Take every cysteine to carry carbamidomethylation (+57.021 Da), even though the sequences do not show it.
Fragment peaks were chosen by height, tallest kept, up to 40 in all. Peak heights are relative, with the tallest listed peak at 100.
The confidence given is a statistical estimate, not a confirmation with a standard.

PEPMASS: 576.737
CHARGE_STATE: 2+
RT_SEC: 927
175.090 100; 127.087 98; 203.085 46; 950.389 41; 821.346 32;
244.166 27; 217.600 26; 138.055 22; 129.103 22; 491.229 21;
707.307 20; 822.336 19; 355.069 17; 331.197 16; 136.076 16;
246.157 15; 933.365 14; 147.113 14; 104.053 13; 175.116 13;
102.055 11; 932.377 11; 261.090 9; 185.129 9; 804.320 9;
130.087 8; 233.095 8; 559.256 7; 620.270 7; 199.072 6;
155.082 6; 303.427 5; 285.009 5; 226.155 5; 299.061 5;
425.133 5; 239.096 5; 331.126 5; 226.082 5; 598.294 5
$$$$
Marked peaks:
175.090 → a2
203.085 → b2
950.389 → y8
821.346 → y7
244.166 → y2
129.103 → y1-H2O
491.229 → y4
707.307 → y6
331.197 → y3
933.365 → y8-NH3
147.113 → y1
104.053 → M immonium
102.055 → E immonium
932.377 → y8-H2O
261.090 → int. ME
804.320 → y7-NH3
130.087 → y1-NH3
233.095 → int. ME-CO
620.270 → y5
226.155 → y2-H2O
331.126 → int. ENS
Ranking:
#1 AMENSECSPK (prob. 0.99)
Modifications: only the fixed ones; Elemental formula: C44H73N13O19S2; Intensity explained: 60%; Backbone bonds with an ion: 8 of 9; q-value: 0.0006; From protein: Colipase (Clps, Q9CQC2); Position in protein: 61-70; Species: Mus musculus; Residues the ladder does not order: A1-M2

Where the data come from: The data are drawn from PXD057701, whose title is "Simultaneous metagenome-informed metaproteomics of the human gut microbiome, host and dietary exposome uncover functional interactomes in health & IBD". Species listed for the study: Homo sapiens and Mus musculus. Stool lysed in 5% SDS, S-trap tryptic digestion, Oasis HLB cleanup; nanoUPLC HSS T3 C18, 155 min gradient; Q Exactive HF-X data-dependent Top10 label-free acquisition. Digestion: trypsin. Fragmented using HCD.